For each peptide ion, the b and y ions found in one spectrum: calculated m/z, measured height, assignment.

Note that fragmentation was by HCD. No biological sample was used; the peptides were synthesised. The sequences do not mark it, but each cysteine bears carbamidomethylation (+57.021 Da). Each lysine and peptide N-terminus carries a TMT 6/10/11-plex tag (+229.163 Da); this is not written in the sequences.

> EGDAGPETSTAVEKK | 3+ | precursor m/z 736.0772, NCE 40
359.213 24 b(1)+
367.270 14 y(2)++
376.276 29 y(1)+
416.234 8 b(2)+
431.792 6 y(3)++
481.326 8 y(4)++
516.845 7 y(5)++
531.261 100 b(3)+
567.368 6 y(6)++
602.298 26 b(4)+
610.884 6 y(7)++
659.320 70 b(5)+
661.408 7 y(8)++
733.534 14 y(2)+
774.456 8 y(10)++
802.967 7 y(11)++
838.485 8 y(12)++
862.576 16 y(3)+
885.415 18 b(7)+
915.978 3 b(14)++
924.509 3 y(14)++
961.645 12 y(4)+
986.463 5 b(8)+
1032.682 9 y(5)+
1073.495 3 b(9)+
1133.729 6 y(6)+
1174.542 3 b(10)+
1220.761 7 y(7)+
1245.580 5 b(11)+
1321.809 4 y(8)+
1344.648 3 b(12)+
1450.852 2 y(9)+
1473.691 2 b(13)+
1547.905 1 y(10)+

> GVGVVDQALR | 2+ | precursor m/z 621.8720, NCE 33
175.119 38 y(1)+
287.192 12 b(1)+
288.203 3 y(2)+
359.240 3 y(3)+
386.260 14 b(2)+
443.282 6 b(3)+
478.780 4 y(9)++
487.299 100 y(4)+
542.350 22 b(4)+
641.418 18 b(5)+
701.394 6 y(6)+
756.445 88 b(6)+
857.484 15 y(8)+
884.504 11 b(7)+
955.541 19 b(8)+
956.552 13 y(9)+
1068.625 11 b(9)+

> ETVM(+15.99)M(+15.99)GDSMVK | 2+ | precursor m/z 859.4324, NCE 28
359.213 70 b(1)+
376.276 100 y(1)+
460.260 45 b(2)+
475.344 23 y(2)+
559.329 66 b(3)+
580.272 4 y(8)++
606.385 8 y(3)+
680.330 4 y(10)++
693.417 64 y(4)+
706.364 8 b(4)+
808.444 7 y(5)+
853.400 5 b(5)+
865.465 16 y(6)+
1012.500 4 y(7)+
1025.448 12 b(7)+
1159.536 14 y(8)+
1243.521 6 b(9)+
1342.589 8 b(10)+
1359.652 8 y(10)+

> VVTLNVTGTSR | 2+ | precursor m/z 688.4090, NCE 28
175.119 24 y(1)+
262.151 3 y(2)+
329.239 100 b(1)+
420.220 7 y(4)+
428.307 48 b(2)+
521.268 10 y(5)+
529.355 18 b(3)+
620.336 7 y(6)+
642.439 19 b(4)+
734.379 22 y(7)+
756.482 27 b(5)+
847.463 17 y(8)+
855.550 26 b(6)+
948.511 37 y(9)+
956.598 14 b(7)+
1013.619 4 b(8)+
1047.579 92 y(10)+
1114.667 4 b(9)+
1201.699 10 b(10)+